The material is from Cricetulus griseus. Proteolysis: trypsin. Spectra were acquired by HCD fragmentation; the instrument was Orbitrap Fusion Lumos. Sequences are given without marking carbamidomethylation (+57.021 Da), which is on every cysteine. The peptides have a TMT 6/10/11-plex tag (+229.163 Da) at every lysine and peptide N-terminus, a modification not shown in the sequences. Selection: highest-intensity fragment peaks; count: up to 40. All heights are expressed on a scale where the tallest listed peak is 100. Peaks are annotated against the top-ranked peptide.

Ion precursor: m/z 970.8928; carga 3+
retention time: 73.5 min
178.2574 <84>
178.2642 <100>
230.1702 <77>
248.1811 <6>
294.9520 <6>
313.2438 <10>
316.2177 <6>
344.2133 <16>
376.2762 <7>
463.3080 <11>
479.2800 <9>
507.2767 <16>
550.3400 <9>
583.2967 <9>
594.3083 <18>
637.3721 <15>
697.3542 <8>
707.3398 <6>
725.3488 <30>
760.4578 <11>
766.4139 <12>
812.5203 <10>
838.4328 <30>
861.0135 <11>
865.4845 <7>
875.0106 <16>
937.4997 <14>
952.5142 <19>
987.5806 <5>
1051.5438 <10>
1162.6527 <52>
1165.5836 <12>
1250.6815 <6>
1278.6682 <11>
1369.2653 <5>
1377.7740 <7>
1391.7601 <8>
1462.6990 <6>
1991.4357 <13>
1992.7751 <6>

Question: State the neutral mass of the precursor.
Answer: The m/z less the proton mass (1.00728), all multiplied by 3, is 2909.657 Da.

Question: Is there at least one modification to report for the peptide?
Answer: No modification to report.

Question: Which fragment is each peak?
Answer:
- whole tag, 230.1702
- a1, 316.2177
- b1, 344.2133
- y1, 376.2762
- y2, 463.3080
- a2, 479.2800
- b2, 507.2767
- y3, 550.3400
- b3, 594.3083
- y4, 637.3721
- a4, 697.3542
- b4-18, 707.3398
- b4, 725.3488
- y10^2+, 760.4578
- y5, 766.4139
- b5, 838.4328
- y6, 865.4845
- b11^2+, 875.0106
- b6, 937.4997
- y7, 952.5142
- y14^2+, 987.5806
- b7, 1051.5438
- y9, 1162.6527
- b8, 1165.5836
- a9, 1250.6815
- b9, 1278.6682
- b10, 1391.7601

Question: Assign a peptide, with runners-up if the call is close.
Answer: {"NYSMIVNNLLKPISVESSSK": "99%"}

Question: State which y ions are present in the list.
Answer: y1, y2, y3, y4, y5, y6, y7, y9, y10 and y14.

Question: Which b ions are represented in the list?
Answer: b1, b2, b3, b4, b5, b6, b7, b8, b9, b10 and b11.

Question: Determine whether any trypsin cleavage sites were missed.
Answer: Missed cleavages: none.